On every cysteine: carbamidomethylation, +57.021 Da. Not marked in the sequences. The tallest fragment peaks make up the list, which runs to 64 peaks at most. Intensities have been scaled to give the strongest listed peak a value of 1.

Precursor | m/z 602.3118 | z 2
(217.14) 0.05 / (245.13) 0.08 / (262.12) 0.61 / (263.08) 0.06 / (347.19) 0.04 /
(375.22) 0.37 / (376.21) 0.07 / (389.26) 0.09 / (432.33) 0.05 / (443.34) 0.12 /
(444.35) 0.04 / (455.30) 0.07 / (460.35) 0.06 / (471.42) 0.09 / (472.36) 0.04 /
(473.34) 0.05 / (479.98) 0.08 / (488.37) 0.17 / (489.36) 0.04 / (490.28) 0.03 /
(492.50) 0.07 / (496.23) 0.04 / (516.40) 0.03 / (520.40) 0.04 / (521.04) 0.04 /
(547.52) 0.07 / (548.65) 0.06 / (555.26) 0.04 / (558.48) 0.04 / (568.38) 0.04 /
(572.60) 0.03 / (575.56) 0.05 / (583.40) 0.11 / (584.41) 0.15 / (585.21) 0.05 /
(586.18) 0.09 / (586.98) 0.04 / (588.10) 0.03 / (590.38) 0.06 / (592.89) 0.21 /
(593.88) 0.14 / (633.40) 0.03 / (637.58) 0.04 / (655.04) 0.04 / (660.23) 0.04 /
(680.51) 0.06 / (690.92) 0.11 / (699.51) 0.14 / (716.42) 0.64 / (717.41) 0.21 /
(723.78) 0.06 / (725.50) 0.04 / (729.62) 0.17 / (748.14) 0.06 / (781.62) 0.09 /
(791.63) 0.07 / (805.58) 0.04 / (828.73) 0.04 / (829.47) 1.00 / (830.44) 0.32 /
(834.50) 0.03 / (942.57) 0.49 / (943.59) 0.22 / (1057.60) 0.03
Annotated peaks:
| m/z | ion |
|---|---|
| 389.26 | y3 +LEK |
| 716.42 | y6 +DPD |
| 829.47 | y7 +L |
| 942.57 | y8 +I |
| 262.12 | b2 +FN |
| 375.22 | b3 +I |
| 488.37 | b4 +L |
| 1057.60 | b9 |
| 583.40 | y5-H2O |
| 584.41 | y5-NH3 |
| 245.13 | b2-NH3 |
| 471.42 | b4-NH3 |
| 347.19 | a3 |
| 460.35 | a4 |
| 376.21 | b3 isotope |
| 489.36 | b4 isotope |
| 717.41 | y6 isotope |
| 830.44 | y7 isotope |
| 943.59 | y8 isotope |
Top candidate: FNILDPDLEK
Reliability: 99%
PTMs: none; Molecular formula: C55H86N12O18; Precursor error: -7.7 ppm; Bond coverage: 5 of 9; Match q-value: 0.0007; Protein: Uncharacterized protein (CHLRE_03g176100v5, A8IDY8); Position in protein: 162-171; Species: Chlamydomonas reinhardtii; Measured neutral mass: 1202.609 Da; Stretches of unproven order: F1-N2, D5-D7, L8-E9

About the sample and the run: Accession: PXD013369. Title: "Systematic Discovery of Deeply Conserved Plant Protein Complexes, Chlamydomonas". The sample was sourced from Chlamydomonas reinhardtii. The sample: run type: fraction series; strain: UTEX 2337 (cell wall-less); material: whole cells; extract: nuclear extract (CelLytic PN kit); method: size exclusion fractionation (BioSep-SEC-s4000), Orbitrap Fusion; fraction: 34. The digestion used trypsin. MS2 resolution: low (0.5 m/z tolerance).